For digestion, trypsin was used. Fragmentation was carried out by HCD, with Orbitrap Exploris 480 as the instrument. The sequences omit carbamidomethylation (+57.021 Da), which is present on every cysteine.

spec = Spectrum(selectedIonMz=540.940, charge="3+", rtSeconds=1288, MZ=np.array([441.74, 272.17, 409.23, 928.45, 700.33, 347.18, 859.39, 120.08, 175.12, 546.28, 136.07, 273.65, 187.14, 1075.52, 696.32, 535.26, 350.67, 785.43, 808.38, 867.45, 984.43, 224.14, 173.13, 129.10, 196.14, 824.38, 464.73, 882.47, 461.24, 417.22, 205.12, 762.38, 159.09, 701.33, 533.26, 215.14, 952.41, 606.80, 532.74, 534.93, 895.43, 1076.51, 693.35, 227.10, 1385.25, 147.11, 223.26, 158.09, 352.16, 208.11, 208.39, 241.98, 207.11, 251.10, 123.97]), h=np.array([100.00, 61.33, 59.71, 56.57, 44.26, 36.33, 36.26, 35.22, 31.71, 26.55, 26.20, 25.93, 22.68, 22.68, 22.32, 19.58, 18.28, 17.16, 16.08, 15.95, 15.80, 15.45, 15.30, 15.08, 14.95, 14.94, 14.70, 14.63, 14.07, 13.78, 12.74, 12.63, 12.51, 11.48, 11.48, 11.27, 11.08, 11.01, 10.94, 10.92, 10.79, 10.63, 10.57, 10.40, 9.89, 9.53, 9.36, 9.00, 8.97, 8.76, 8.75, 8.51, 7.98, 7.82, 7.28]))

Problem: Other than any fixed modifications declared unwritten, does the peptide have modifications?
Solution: No, nothing to report.

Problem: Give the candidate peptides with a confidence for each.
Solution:
* PYRPADIDFHHPR [very high]

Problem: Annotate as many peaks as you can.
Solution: y2 at 272.17, y3 at 409.23, b8 at 928.45, b6 at 700.33, y5²⁺ at 347.18, immonium F at 120.08, y1 at 175.12, y4 at 546.28, immonium Y at 136.07, y4²⁺ at 273.65, b9 at 1075.52, prec-NH3³⁺ at 535.26, b6²⁺ at 350.67, y6 at 808.38, b8²⁺ at 464.73, y7²⁺ at 461.24, b3 at 417.22, y3²⁺ at 205.12, y12²⁺ at 762.38, b10²⁺ at 606.80, prec-H2O³⁺ at 534.93, y5 at 693.35, y1-NH3 at 158.09

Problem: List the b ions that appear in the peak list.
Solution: b3, b6, b8, b9 and b10.

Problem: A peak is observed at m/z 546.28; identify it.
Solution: m/z 546.28 represents y4, namely the last 4 residues (HHPR), charge 1+.